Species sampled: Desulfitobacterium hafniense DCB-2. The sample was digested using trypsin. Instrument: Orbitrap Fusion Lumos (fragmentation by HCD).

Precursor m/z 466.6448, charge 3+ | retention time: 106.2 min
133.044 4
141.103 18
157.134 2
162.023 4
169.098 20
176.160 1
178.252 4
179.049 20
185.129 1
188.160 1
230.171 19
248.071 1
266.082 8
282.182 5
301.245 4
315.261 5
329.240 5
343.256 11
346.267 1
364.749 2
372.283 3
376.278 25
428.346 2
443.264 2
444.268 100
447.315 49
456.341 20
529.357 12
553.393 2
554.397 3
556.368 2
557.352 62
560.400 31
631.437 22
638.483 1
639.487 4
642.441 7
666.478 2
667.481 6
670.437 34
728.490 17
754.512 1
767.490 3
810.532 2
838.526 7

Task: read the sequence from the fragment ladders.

Precursor m/z 466.6448 at 3+ works out to 1396.913 Da neutral mass.

Start at 19.018 (water plus a proton) and follow the y series from the C-terminus:
y1 376.278: +357.260 = K(+229.16)
y2 447.315: +71.037 = A
y3 560.400: +113.085 = L/I
y4 631.437: +71.037 = A
y5 728.490: +97.053 = P
From the end of the y ladder to the whole peptide (MH+): 669.43 = an unresolved gap

From a start of one proton (1.007), the b ions read from the N-terminal end:
b1 329.240: +328.233 = V with the terminal +229.16
b2 444.268: +115.028 = D
b3 557.352: +113.084 = L/I
b4 670.437: +113.085 = L/I
b5 767.490: +97.053 = P
b6 838.526: +71.036 = A
Final b -> MH+ less water: 541.38 = an unresolved gap

(+229.16)-VDIIPALAK(+229.16) is the matched peptide, and its calculated mass is 1396.906 Da. The steps do not tell L from I, so the letters chosen there are not shown by the ladders.

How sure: high
Peak assignments: int PA-28 (141.103) | int AL-28 (157.134) | int PA (169.098) | int AL (185.129) | whole tag (230.171) | int IPA (282.182) | a1 (301.245) | b1 (329.240) | y5^2 (364.749) | y1 (376.278) | b2 (444.268) | y2 (447.315) | a3 (529.357) | b3 (557.352) | y3 (560.400) | y4 (631.437) | a4 (642.441) | b4 (670.437) | y5 (728.490) | b5 (767.490) | a6 (810.532) | b6 (838.526)